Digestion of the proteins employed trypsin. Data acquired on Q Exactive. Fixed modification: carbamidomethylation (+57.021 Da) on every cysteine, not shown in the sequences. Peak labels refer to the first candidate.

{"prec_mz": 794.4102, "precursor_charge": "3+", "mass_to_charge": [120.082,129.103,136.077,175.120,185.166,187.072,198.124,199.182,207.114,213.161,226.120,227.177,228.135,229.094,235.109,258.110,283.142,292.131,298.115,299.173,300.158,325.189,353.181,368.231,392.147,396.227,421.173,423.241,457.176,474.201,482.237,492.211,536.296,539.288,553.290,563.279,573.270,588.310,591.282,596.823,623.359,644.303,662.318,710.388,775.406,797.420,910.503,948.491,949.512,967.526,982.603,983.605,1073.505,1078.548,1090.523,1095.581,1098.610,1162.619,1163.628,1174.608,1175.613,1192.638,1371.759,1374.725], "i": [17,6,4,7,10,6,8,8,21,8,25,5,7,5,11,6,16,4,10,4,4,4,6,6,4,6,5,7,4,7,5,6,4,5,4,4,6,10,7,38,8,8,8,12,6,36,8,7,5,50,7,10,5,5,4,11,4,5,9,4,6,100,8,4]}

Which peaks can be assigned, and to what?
{"175.120": "y1 +R", "423.241": "y3 +FT", "623.359": "y5 +SI", "710.388": "y6 +S", "797.420": "y7 +S", "910.503": "y8 +L", "967.526": "y9 +G", "1095.581": "y10 +Q", "1192.638": "y11 +P", "596.823": "y11^2", "235.109": "b2 +SF", "292.131": "b3 +G", "421.173": "b4 +E", "492.211": "b5 +A", "591.282": "b6 +V", "662.318": "b7 +A", "775.406": "b8 +I", "1090.523": "b11 +NNS", "949.512": "y9-18", "539.288": "y10-18^2", "1175.613": "y11-17", "588.310": "y11-17^2", "474.201": "b5-18", "573.270": "b6-18", "644.303": "b7-18", "1073.505": "b11-17", "207.114": "a2", "187.072": "int(GE)", "198.124": "int(PQ-28)", "226.120": "int(PQ)", "228.135": "int(IN)", "229.094": "int(NN)", "258.110": "int(GEA)", "283.142": "int(PQG)", "299.173": "int(AIN)", "300.158": "int(EAV)", "325.189": "int(VPQ)", "396.227": "int(PQGL)", "120.082": "F immonium"}

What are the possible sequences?
SFGEAVAINNSVPQGLSSSIFTR, secure